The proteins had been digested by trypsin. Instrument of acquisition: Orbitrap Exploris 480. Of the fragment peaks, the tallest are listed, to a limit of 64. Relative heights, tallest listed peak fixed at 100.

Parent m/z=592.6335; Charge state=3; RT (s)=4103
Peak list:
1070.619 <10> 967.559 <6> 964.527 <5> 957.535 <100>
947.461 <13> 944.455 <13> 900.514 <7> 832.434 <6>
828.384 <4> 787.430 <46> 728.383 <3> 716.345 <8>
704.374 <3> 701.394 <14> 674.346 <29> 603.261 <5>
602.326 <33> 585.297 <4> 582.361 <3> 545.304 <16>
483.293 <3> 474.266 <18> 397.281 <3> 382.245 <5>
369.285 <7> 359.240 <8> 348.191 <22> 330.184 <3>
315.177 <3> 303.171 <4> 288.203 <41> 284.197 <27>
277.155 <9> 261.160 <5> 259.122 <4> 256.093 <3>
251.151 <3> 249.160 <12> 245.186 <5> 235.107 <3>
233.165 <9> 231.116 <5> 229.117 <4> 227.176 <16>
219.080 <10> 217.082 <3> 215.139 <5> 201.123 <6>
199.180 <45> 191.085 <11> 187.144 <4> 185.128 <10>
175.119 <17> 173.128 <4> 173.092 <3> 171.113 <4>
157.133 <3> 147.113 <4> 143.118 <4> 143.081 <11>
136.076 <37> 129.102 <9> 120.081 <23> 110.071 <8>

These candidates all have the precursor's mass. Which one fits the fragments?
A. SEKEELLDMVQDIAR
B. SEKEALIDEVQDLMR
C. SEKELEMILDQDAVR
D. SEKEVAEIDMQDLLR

SEKEELLDMVQDIAR, option A.

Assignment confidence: 0.99
Explained peaks: 602.326 -> y5; 474.266 -> y4; 175.119 -> y1; 701.394 -> y6; 947.461 -> y8; 944.455 -> b8; 716.345 -> b6; 359.240 -> y3; 832.434 -> y7; 603.261 -> b5; 585.297 -> y5-NH3; 173.092 -> b3++; 217.082 -> b2